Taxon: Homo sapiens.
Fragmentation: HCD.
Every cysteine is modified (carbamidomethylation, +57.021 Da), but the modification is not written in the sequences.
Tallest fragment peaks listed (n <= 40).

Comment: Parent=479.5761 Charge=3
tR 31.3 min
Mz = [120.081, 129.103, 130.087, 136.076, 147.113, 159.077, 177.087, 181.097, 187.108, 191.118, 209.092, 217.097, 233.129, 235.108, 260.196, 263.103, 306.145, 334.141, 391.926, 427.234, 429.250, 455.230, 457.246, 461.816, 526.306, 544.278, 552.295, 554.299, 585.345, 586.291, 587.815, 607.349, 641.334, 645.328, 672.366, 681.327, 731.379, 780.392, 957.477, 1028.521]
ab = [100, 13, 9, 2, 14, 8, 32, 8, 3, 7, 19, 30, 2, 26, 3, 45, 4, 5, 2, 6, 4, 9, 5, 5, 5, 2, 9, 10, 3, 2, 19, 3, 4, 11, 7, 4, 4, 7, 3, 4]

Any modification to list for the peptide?
No reportable modification.

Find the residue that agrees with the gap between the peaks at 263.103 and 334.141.
Observed 71.038, residue mass 71.037, matched to alanine (A).

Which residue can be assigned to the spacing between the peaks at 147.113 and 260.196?
That is a gap of 113.083, so it matches leucine or isoleucine (L/I) (residue mass 113.084).

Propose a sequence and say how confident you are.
{"FDAPNERPYSLK": "confident"}

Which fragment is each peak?
147.11 y1, 260.20 y2, 607.35 y5, 552.30 y9^2, 587.82 y10^2, 645.33 y11^2, 263.10 b2, 334.14 b3, 129.10 y1-18, 130.09 y1-17, 235.11 a2, 306.15 a3, 120.08 imm(F), 136.08 imm(Y)

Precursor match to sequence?
theoretical_mz=479.5771; error=-2.2 ppm.